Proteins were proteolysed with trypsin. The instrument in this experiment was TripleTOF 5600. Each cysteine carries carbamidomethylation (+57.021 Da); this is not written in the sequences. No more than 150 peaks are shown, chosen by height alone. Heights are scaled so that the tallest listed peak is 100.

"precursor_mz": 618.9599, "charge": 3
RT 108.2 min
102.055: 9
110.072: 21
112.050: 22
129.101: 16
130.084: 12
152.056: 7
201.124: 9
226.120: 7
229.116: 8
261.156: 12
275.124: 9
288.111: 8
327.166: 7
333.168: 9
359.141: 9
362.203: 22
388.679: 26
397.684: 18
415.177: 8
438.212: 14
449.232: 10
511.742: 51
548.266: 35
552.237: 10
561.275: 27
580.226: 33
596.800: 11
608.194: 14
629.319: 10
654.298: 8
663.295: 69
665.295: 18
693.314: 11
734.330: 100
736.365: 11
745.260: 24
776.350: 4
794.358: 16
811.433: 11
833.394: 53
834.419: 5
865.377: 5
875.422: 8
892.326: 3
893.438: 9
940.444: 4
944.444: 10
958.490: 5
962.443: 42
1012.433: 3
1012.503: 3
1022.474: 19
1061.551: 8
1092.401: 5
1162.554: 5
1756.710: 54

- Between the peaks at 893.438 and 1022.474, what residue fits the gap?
  Peak-to-peak difference 129.036; matches glutamate (E), residue mass 129.043.

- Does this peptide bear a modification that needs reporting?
  Yes. To be listed: oxidation on M3.

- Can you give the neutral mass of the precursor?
  It is 1853.858 Da, since (m/z − 1.00728) × 3 gives that value.

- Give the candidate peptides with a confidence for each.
  1) GTM[+15.9949]HHLTVEVADGETNK (high)
2) GTMH[+15.9949]HLTVEVADGETNK (very low)
3) GTMHH[+15.9949]LTVEVADGETNK (very low)

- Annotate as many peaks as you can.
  {"734.330": "y7", "663.295": "y6", "833.394": "y8", "511.742": "b9²⁺", "962.443": "y9", "548.266": "y5", "580.226": "b5", "561.275": "b10²⁺", "388.679": "b7-H2O²⁺", "362.203": "y3", "110.072": "imm H", "1022.474": "b9", "397.684": "b7²⁺", "129.101": "y1-H2O", "794.358": "b7", "438.212": "b8-H2O²⁺", "130.084": "y1-NH3", "261.156": "y2", "693.314": "b6", "596.800": "b11²⁺", "629.319": "y12-H2O²⁺", "552.237": "a5", "944.444": "y9-H2O", "893.438": "b8", "275.124": "int. HH", "102.055": "imm E", "201.124": "int. TV", "654.298": "b12²⁺", "875.422": "b8-H2O", "1162.554": "y11", "776.350": "b7-H2O"}

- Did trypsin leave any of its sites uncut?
  Missed cleavages: none.